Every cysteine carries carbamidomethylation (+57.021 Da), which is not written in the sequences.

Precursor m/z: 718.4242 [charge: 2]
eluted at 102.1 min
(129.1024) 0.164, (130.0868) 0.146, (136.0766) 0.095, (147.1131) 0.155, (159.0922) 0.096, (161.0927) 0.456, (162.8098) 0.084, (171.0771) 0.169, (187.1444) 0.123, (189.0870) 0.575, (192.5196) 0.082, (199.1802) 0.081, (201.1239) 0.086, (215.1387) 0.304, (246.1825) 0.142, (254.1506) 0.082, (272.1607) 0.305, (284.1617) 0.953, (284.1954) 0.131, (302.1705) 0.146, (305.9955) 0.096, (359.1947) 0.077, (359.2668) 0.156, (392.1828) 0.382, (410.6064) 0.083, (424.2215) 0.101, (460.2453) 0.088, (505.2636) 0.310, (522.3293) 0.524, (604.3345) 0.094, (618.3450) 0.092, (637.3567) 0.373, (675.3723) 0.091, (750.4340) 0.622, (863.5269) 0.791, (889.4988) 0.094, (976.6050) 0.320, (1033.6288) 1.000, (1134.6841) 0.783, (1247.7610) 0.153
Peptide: TSLTGLLIDYLVK, probability 0.99
Elemental formula: C67H114N14O20; Backbone bonds with an ion: 11 of 12; From protein: Bifunctional carbon monoxide dehydrogenase/acetyl-CoA synthase,nickel-inserting subunit (CD630_07240, Q189S2); Taxon: Clostridioides difficile; Observed mass: 1434.834 Da; Order taken from the database: T1-S2
Matched peaks: {"129.1024": "y1-H2O", "130.0868": "y1-NH3", "136.0766": "Imm-Y", "147.1131": "y1", "161.0927": "a2", "171.0771": "b2-H2O", "187.1444": "LT-CO internal", "189.0870": "b2", "201.1239": "SL internal", "215.1387": "LT internal", "246.1825": "y2", "254.1506": "LTG-H2O internal", "272.1607": "LTG internal", "284.1617": "b3-H2O", "284.1954": "GLL internal", "302.1705": "b3", "359.1947": "SLTG internal", "359.2668": "y3", "392.1828": "IDY internal", "460.2453": "b5", "505.2636": "LIDY internal", "522.3293": "y4", "637.3567": "y5", "750.4340": "y6", "863.5269": "y7", "976.6050": "y8", "1033.6288": "y9", "1134.6841": "y10", "1247.7610": "y11"}

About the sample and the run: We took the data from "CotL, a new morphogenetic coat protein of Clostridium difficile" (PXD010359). This one is from Clostridioides difficile 630. Experimental condition: strain: 630; material: spores; extract: total spore proteins, urea 8 M. Proteolytic enzyme: trypsin. Mass spectrometer Q Exactive HF, fragmentation HCD.